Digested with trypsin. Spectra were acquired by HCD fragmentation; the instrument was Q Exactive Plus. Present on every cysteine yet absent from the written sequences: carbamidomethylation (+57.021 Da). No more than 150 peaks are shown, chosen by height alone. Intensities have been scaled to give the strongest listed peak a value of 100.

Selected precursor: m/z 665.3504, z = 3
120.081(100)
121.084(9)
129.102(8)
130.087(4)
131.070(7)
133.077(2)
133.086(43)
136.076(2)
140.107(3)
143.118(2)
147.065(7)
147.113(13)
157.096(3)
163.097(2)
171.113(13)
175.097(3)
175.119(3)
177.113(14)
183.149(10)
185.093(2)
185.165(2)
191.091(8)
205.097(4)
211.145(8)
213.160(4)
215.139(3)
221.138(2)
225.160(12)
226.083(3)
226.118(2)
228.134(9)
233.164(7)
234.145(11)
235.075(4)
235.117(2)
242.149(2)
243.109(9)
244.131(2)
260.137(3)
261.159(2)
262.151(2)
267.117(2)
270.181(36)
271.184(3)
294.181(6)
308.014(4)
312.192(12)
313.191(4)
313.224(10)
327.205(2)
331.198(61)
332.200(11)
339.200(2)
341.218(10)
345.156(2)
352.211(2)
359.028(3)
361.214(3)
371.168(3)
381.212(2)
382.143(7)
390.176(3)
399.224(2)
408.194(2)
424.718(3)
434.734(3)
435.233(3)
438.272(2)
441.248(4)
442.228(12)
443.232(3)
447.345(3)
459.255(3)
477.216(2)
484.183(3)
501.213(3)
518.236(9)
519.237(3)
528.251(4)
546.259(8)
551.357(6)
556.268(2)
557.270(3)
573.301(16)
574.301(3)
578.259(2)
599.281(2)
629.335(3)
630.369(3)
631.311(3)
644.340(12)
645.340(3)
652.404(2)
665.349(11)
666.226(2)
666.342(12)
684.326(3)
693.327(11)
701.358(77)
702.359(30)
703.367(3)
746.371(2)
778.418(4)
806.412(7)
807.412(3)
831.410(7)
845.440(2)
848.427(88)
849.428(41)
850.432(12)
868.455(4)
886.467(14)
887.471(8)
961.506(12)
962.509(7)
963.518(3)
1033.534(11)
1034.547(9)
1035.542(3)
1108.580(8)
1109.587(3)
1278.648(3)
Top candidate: LGVAPLTSM[Oxidation]FLFGANQPSK, probability 0.99
Chemical formula: C91H144N22O26S
Monoisotopic mass: 1993.0343 Da
Mass error: -2.5 ppm
Bonds covered: 16 of 18
Neutral mass: 1993.029 Da
Fragment annotation:
* 120.081 = imm. F
* 848.427 = y8
* 701.358 = y7
* 331.198 = y3
* 849.428 = y8 M+1
* 270.181 = b3
* 702.359 = y7 M+1
* 573.301 = y5
* 886.467 = b9
* 171.113 = b2
* 147.113 = y1
* 442.228 = y4-NH3
* 961.506 = y9
* 312.192 = internal PLT
* 644.340 = y6
* 850.432 = y8 M+2
* 1033.534 = b10
* 332.200 = y3 M+1
* 234.145 = y2
* 665.349 = prec+++
* 693.327 = internal PLTSM[Oxidation]F
* 313.224 = a4
* 183.149 = internal PL-CO
* 341.218 = b4
* 228.134 = internal GVA
* 243.109 = internal NQ
* 121.084 = imm. F M+1
* 1034.547 = b10 M+1
* 1108.580 = y10
* 211.145 = internal PL
* 546.259 = internal PLTSM[Oxidation]
* 887.471 = b9 M+1
* 129.102 = y1-H2O
* 962.509 = y9 M+1
* 382.143 = internal SM[Oxidation]F
* 233.164 = internal FL-CO
* 294.181 = internal PLT-H2O
* 551.357 = b6
* 313.191 = y3-H2O
* 441.248 = y4-H2O
* 868.455 = b9-H2O
* 205.097 = internal FG
* 235.075 = internal SM[Oxidation]
* 130.087 = y1-NH3
* 371.168 = internal GANQ
* 459.255 = y4
* 963.518 = y9 M+2
* 390.176 = internal FGAN
* 271.184 = b3 M+1
* 1109.587 = y10 M+1
* 424.718 = y8++
* 215.139 = internal LT
* 443.232 = y4-NH3 M+1
* 574.301 = y5 M+1
* 703.367 = y7 M+2
* 645.340 = y6 M+1
* 1278.648 = y12-CH4SO
* 1035.542 = b10 M+2
* 684.326 = y7-NH3
* 157.096 = y3-H2O++
* 408.194 = internal M[Oxidation]FL
* 652.404 = b7
* 556.268 = y5-NH3
* 438.272 = b5
* 226.118 = internal QP
* 261.159 = internal FL
* 399.224 = internal PLTS
* 185.093 = internal PS
* 143.118 = a2